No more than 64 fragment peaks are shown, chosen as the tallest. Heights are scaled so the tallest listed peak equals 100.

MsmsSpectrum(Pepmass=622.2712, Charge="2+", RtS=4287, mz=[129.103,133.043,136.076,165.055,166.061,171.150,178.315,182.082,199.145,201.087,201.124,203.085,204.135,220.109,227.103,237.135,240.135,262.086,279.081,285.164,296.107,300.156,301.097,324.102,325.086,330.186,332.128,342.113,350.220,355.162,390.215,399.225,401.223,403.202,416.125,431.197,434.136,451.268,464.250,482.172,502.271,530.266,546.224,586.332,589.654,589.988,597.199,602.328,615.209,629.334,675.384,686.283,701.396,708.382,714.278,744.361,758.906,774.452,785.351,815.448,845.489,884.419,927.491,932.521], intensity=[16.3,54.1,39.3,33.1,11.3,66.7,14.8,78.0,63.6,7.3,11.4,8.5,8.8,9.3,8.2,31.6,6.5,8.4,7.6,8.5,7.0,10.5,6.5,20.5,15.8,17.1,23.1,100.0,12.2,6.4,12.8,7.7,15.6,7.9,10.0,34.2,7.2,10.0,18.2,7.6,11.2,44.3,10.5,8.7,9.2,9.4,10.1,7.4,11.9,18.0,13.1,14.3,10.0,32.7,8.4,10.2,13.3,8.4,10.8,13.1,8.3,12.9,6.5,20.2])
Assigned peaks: y1 at 182.08, y2 at 342.11, y5 at 615.21, y6 at 714.28, b2 at 199.15, b3 at 330.19, b4 at 401.22, b5 at 530.27, b6 at 629.33, b7 at 744.36, y2-H2O at 324.10, y4-H2O at 482.17, y5-H2O at 597.20, b9-H2O at 884.42, a2 at 171.15, a5 at 502.27, internal AE at 201.09, internal MA at 203.09, internal TC(+57.02) at 262.09, internal AEV at 300.16, internal MAE at 332.13, internal VMAE at 431.20, internal DGTC(+57.02) at 434.14, imm(C(cam)) at 133.04, imm(Y) at 136.08
Shortlist:
- VVMAEVDGTC(+57.02)Y: high
PTMs: carbamidomethylation on C10
Formula: C52H82N12O19S2
Calculated mass: 1242.5261 Da
Error: +1.4 ppm
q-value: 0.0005
Measured neutral mass: 1242.528 Da
Peptide ends: one end was not made by the enzyme

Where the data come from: The origin of the sample is Homo sapiens. Recorded for this sample: method: Orbitrap Fusion Lumos, trypsin digest, EThcD. The peptides come from proteins digested with trypsin. Method used for fragmentation: HCD.